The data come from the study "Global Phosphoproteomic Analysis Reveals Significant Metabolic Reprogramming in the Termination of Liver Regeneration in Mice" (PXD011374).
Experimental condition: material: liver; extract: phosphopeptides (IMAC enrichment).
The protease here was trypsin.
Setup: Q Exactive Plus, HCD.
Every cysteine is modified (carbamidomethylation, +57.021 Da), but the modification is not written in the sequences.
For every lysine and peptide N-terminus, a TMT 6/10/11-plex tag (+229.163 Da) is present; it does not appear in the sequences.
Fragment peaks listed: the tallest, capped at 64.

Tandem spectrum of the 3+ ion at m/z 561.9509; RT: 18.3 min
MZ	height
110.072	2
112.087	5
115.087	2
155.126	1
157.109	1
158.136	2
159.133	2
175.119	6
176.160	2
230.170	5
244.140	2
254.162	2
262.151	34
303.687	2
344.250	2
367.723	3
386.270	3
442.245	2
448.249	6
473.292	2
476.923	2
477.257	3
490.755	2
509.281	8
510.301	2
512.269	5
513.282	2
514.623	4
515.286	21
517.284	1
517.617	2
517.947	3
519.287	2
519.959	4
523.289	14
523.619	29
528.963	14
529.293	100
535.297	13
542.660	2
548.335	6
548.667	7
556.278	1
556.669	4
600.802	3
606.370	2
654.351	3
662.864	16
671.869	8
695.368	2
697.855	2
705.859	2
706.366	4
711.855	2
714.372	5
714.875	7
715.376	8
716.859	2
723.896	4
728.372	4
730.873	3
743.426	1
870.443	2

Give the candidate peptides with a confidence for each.
  RHT[Phospho]MDKDSR [0.98]

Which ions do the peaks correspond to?
110.072 immonium H
112.087 immonium R-NH3
157.109 y1-H2O+
175.119 y1+
230.170 whole tag
244.140 y2-H2O+
262.151 y2+
303.687 b3-H3PO4++
367.723 y4++
386.270 b1+
473.292 DK internal
490.755 y6++
529.293 precursor-H3PO4+++
556.278 precursor-NH3+++
600.802 y8-H3PO4++
606.370 b3-H3PO4+
654.351 b6++
662.864 b7-H3PO4++
706.366 b8-H3PO4++
711.855 b7++

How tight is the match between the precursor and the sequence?
The calculated m/z is 561.9516, so the error is -1.2 ppm.